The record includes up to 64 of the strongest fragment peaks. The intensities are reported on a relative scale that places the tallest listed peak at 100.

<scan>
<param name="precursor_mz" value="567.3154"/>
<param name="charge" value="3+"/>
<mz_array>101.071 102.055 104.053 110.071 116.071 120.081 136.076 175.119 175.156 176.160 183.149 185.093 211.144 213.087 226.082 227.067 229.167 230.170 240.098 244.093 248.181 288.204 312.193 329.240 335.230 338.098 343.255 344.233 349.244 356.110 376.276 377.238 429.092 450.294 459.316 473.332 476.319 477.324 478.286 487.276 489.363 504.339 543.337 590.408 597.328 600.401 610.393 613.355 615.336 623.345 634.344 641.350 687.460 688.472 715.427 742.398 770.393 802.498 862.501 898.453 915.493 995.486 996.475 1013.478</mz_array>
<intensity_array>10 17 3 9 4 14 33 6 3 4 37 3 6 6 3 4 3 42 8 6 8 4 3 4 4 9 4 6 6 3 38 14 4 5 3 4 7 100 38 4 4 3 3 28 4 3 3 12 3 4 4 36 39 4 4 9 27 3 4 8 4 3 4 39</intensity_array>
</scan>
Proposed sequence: [+229.1629]-FTYEQDPITK[+229.1629]
Confidence in the match: high
PTMs: a TMT 6/10/11-plex tag on the N-terminus and a TMT 6/10/11-plex tag on K10
Molecular formula: C73[13C]8H124N14[15N]2O23
Backbone bonds with an ion: 9 of 9
Peak identities:
* 477.324 = y2
* 230.170 = intact tag
* 1013.478 = b6
* 687.460 = y4
* 478.286 = b2
* 376.276 = y1
* 183.149 = PI-CO internal
* 641.350 = b3
* 136.076 = imm(Y)
* 590.408 = y3
* 770.393 = b4
* 102.055 = imm(E)
* 377.238 = b1
* 120.081 = imm(F)
* 613.355 = a3
* 101.071 = imm(Q)
* 742.398 = a4
* 898.453 = b5
* 344.233 = y4^2
* 213.087 = DP internal
* 349.244 = a1
* 211.144 = PI internal
* 244.093 = QD internal
* 450.294 = a2
* 335.230 = y4-H2O^2
* 623.345 = b3-H2O
* 185.093 = DP-CO internal
* 459.316 = y2-H2O
* 312.193 = PIT internal

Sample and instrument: The material is from Rattus norvegicus. Experimental condition: strain: INS-1E; material: cell lysate; medium: Krebs-Ringer bicarbonate HEPES buffer; multiplexed conditions: high glucose 16.7 mM and low glucose 2.5 mM at 5, 30 and 60 min. Enzyme used for proteolysis: trypsin. Run on LTQ Orbitrap Elite.